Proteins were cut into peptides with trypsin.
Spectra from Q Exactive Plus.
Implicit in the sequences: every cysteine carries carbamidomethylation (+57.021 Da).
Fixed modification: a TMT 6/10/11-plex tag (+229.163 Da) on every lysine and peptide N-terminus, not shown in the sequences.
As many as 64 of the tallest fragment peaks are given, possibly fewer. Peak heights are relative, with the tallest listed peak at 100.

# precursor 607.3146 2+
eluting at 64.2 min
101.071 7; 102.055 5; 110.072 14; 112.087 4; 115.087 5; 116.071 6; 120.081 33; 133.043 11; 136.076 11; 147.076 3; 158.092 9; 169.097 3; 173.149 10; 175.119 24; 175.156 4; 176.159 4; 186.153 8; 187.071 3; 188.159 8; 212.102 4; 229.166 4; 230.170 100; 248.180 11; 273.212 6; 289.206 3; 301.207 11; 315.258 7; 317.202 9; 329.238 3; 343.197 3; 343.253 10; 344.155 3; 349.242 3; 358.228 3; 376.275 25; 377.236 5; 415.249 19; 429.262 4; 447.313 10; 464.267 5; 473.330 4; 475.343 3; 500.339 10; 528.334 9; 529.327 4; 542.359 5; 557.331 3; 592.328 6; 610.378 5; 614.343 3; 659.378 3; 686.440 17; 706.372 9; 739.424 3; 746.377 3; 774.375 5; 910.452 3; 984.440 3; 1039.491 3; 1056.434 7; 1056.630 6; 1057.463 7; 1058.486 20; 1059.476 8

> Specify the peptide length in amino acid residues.
It contains 8 residues.

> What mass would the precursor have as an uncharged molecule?
Applying (m/z − 1.00728) × 2 yields 1212.615 Da.

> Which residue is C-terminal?
That is arginine (R).

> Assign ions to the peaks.
y(1) 175.12
b(1) 317.20
b(2) 464.27
b(3) 592.33
b(4) 706.37
b(6) 910.45
y(1)-17 158.09
y(3)-17 344.16
a(1) 289.21
immonium Q 101.07
immonium E 102.06
immonium R-17 112.09
immonium F 120.08
whole tag 230.17

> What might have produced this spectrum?
SFQNFGER [confident, 99%]

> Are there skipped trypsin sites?
None.

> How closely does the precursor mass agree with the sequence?
The error is +4.6 ppm relative to the theoretical m/z of 607.3118.

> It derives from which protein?
Albumin (ALB, P35747), residues 225 to 232.

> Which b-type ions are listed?
b1, b2, b3, b4 and b6.